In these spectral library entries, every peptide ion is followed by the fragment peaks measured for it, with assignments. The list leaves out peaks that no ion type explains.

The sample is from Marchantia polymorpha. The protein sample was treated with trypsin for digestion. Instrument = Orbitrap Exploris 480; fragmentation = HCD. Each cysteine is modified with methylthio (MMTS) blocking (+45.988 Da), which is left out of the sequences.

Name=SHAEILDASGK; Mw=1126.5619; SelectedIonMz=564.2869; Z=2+
129.102   16 y1-H2O
130.086   8 y1-NH3
147.113   11 y1
186.123   5 y2-H2O
197.103   22 a2
201.087   4 int AE
204.134   20 y2
207.087   6 b2-H2O
209.103   6 int HA
225.098   100 b2
229.117   3 int LD
278.124   5 b3-H2O
291.166   18 y3
296.135   22 b3
314.170   6 int AEI
342.202   3 int ILD
362.203   22 y4
425.177   15 b4
477.229   13 y5
520.771   12 y10++
538.261   14 b5
590.313   13 y6
651.346   4 b6
703.398   11 y7
766.371   8 b7
814.428   11 y8-H2O
832.437   36 y8
837.409   3 b8
885.464   3 y9-H2O
903.477   41 y9
END
Reliability: 0.99

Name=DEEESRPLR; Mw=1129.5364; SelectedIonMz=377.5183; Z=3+
158.092   5 y1-NH3
175.119   36 y1
183.149   6 int PL-CO
193.132   5 y3++
211.144   5 int PL
217.081   54 a2
227.067   4 b2-H2O
245.076   12 b2
271.182   6 y4++
314.697   59 y5++
367.246   10 y3-H2O
368.228   23 y3-NH3
370.213   27 y6-H2O++
379.219   45 y6++
385.255   39 y3
434.734   22 y7-H2O++
443.740   100 y7++
499.255   12 y8-H2O++
508.261   15 y8++
524.333   6 y4-NH3
611.359   10 y5-NH3
END
Reliability: 0.99

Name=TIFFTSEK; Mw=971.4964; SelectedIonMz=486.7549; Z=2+
120.081   19 immonium F
129.102   5 y1-H2O
130.086   3 y1-NH3
147.113   7 y1
171.076   2 int TS-H2O
187.144   100 a2
189.087   1 int TS
215.139   11 b2
217.082   1 int SE
249.123   1 int FT
258.144   4 y2-H2O
267.149   8 int FF-CO
276.155   5 y2
295.143   7 int FF
345.176   1 y3-H2O
363.187   11 y3
378.181   2 int FFT-H2O
396.191   3 int FFT
446.224   2 y4-H2O
464.234   15 y4
465.200   1 int FTSE
593.292   2 y5-H2O
611.302   12 y5
740.360   3 y6-H2O
758.371   35 y6
871.455   1 y7
END
Reliability: 0.99